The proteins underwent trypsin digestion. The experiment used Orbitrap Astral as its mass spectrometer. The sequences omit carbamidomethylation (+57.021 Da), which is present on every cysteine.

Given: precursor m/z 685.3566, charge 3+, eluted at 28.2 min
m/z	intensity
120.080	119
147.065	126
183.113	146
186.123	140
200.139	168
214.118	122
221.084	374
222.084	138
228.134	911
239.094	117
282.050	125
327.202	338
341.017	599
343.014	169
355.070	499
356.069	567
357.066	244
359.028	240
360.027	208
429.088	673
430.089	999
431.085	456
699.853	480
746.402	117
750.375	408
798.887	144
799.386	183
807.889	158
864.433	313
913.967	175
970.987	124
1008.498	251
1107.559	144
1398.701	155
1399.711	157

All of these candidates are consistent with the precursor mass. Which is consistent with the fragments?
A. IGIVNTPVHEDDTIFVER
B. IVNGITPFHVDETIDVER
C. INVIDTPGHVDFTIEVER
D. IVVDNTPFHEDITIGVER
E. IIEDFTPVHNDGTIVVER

Option C, INVIDTPGHVDFTIEVER. b and y ions matched: 1 for A, 3 for B, 12 for C, 1 for D and 1 for E.

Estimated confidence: 99%
Annotation: 120.080 -> immonium F; 186.123 -> int. NV-CO; 200.139 -> a2; 214.118 -> int. NV; 228.134 -> b2; 327.202 -> b3; 699.853 -> y12^2+; 746.402 -> y6; 750.375 -> y13^2+; 798.887 -> y14-H2O^2+; 799.386 -> y14-H2O^2+ iso1; 807.889 -> y14^2+; 864.433 -> y15^2+; 913.967 -> y16^2+; 970.987 -> y17^2+; 1008.498 -> y8; 1107.559 -> y9; 1398.701 -> y12; 1399.711 -> y12 iso1